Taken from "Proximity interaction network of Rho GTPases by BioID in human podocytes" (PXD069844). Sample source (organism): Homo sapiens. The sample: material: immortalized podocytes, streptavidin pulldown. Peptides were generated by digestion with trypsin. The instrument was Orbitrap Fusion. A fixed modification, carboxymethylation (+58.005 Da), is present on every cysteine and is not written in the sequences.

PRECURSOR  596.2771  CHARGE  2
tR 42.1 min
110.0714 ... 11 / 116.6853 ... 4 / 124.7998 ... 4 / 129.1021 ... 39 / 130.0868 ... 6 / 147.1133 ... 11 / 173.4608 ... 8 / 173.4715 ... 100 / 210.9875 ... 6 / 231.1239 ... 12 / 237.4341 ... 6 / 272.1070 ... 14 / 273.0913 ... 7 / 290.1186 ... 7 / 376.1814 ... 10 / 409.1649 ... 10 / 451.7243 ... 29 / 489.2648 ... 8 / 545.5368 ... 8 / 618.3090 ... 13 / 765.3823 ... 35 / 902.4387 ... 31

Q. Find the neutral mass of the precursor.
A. Taking the proton mass 1.00728 off the m/z and then multiplying by 2 gives 1190.540 Da.

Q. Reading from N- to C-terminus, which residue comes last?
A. It is lysine (K).

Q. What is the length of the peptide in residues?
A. Length: 10 residues.

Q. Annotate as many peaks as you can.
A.
- 147.11: y1 +K
- 376.18: y4 +GGD
- 489.26: y5 +L
- 618.31: y6 +E
- 765.38: y7 +F
- 902.44: y8 +H
- 451.72: y8(2+)
- 290.12: b2 +CK
- 129.10: y1-H2O
- 130.09: y1-NH3
- 272.11: b2-H2O
- 273.09: b2-NH3
- 409.16: b3-H2O
- 110.07: immonium H

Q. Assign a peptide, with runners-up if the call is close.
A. {"CKHFELGGDK": "99%"}

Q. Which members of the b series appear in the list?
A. b2.

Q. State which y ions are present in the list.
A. y1, y4, y5, y6, y7 and y8.